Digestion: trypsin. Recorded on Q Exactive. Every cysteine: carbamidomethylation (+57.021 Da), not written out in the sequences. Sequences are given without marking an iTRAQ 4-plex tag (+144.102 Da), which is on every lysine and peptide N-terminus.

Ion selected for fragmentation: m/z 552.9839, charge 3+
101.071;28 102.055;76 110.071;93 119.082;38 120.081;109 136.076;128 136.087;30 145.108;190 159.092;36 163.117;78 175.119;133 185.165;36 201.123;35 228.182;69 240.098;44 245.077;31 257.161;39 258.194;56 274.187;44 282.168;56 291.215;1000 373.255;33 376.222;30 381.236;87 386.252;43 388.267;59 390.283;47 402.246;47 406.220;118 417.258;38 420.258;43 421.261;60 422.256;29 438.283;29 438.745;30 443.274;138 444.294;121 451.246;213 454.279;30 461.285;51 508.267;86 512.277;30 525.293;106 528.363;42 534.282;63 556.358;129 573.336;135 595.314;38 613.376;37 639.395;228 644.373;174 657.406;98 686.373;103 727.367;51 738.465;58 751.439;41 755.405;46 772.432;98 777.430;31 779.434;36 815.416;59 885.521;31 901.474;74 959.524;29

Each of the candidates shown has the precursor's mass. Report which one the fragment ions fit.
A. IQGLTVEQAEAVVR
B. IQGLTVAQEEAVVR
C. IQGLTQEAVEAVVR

The answer is A, IQGLTVEQAEAVVR.

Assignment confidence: confident, 99%
Fragment annotation:
y1: 175.119
y2: 274.187
y3: 373.255
y4: 444.294
y5: 573.336
y6: 644.373
y7: 772.432
y8: 901.474
y8^2: 451.246
b1: 258.194
b2: 386.252
b3: 443.274
b4: 556.358
b5: 657.406
b7: 885.521
y2-17: 257.161
y7-17: 755.405
b5-18: 639.395
b6-18: 738.465
a4: 528.363
immonium Q: 101.071
immonium E: 102.055
tag ion: 145.108